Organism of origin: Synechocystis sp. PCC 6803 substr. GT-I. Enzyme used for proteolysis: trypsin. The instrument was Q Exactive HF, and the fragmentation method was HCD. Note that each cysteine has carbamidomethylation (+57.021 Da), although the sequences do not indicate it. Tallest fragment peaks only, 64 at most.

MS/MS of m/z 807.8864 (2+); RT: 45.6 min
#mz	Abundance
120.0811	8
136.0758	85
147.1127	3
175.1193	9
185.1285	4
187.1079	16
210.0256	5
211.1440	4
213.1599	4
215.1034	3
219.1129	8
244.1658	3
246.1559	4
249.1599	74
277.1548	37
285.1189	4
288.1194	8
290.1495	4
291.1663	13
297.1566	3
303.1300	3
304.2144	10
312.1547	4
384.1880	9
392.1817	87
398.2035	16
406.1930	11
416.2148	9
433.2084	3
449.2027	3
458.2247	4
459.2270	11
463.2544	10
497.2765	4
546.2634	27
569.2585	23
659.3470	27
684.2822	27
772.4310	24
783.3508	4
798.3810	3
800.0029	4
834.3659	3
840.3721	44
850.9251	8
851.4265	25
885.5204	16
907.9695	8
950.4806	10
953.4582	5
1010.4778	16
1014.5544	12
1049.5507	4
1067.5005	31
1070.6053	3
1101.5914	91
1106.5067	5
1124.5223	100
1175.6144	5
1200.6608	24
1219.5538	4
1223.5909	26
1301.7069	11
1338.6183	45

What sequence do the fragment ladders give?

The uncharged mass of the precursor at m/z 807.8864 (2+) is 1613.758 Da.

y series | from C-terminus | start H2O + H+ (19.018):
y1 147.1127: +128.0949 = K
y3 291.1663: +144.0536 = a mass that would fit G + S
y4 406.1930: +115.0267 = D
y5 569.2585: +163.0655 = Y
y6 684.2822: +115.0237 = D
y7 783.3508: +99.0686 = V
y8 840.3721: +57.0213 = G
y9 953.4582: +113.0861 = L/I
y10 1010.4778: +57.0196 = G
y11 1067.5005: +57.0227 = G
y12 1124.5223: +57.0218 = G
y13 1223.5909: +99.0686 = V
y14 1338.6183: +115.0274 = D
Step from the last y ion to MH+: 276.15 = a mass that would fit L/I + Y

Take a proton (1.007) as the start and read the b series from the N-terminus:
b2 277.1548: +276.1475 = a mass that would fit L/I + Y
b3 392.1817: +115.0269 = D

The steps fix [gap 276.1475]DVGGGLGVDYD[gap 144.0536]K, where a mass stands for residues that they leave open. Leu and Ile weigh the same, so both are written L.

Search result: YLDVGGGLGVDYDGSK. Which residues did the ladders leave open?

YL weighs 276.147, for the gap of 276.1475.
GS weighs 144.053, for the gap of 144.0536.
Total: 1613.757 Da calculated, 1613.758 Da from the precursor.

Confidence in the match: 99%
Peaks accounted for: Y immonium at 136.0758, y1 at 147.1127, int. DV-CO at 187.1079, int. DV at 215.1034, a2 at 249.1599, b2 at 277.1548, y3 at 291.1663, b3 at 392.1817, y4 at 406.1930, y5 at 569.2585, y6 at 684.2822, y7 at 783.3508, y8 at 840.3721, y9 at 953.4582, y10 at 1010.4778, y11 at 1067.5005, y12-H2O at 1106.5067, y12 at 1124.5223, y13 at 1223.5909, y14 at 1338.6183